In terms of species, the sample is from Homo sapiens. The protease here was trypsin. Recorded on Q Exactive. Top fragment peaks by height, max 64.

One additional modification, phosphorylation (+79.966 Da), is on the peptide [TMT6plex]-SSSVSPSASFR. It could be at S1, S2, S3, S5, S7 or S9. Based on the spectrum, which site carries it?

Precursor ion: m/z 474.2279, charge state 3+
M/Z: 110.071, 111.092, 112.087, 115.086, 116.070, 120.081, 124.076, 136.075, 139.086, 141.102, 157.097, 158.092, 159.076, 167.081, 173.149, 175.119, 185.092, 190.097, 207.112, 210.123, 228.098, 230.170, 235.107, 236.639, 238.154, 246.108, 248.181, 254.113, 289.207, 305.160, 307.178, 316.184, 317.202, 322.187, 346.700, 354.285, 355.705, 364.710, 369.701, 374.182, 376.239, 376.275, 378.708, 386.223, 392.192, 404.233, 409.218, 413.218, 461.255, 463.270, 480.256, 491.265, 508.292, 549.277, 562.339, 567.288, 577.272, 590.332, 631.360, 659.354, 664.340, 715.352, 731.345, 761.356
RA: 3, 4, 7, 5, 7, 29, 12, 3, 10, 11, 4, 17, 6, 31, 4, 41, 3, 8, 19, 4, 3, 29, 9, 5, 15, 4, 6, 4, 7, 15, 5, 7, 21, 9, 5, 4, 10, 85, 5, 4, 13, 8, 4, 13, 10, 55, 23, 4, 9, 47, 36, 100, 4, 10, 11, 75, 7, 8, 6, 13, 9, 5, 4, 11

There is a fit between b3 at 491.265 and b4 at 590.332 and S5, and none between b3 at 491.265 and b4 at 590.332 and S3. Looking at y5 at 567.288 and y6 at 664.340, the match is with S5, not with S7. The modification must be on S5, not on S2, to fit b2 at 404.233, b3 at 491.265 and b4 at 590.332. The site of modification is S5; the peptide is [TMT6plex]-SSSVS[Phospho]PSASFR.

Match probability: 0.99
Interpreted peaks: 175.119 y1; 322.187 y2; 409.218 y3; 480.256 y4; 567.288 y5; 664.340 y6; 317.202 b1; 404.233 b2; 491.265 b3; 590.332 b4; 158.092 y1-NH3; 305.160 y2-NH3; 392.192 y3-NH3; 549.277 y5-H2O; 386.223 b2-H2O; 659.354 b5-H3PO4; 289.207 a1; 376.239 a2; 463.270 a3; 562.339 a4; 157.097 internal PS-CO; 159.076 internal SA; 167.081 internal PS-H2O; 185.092 internal PS; 207.112 internal SF-CO; 228.098 internal SAS-H2O; 235.107 internal SF; 246.108 internal SAS; 112.087 imm(R-NH3); 120.081 imm(F); 230.170 tag ion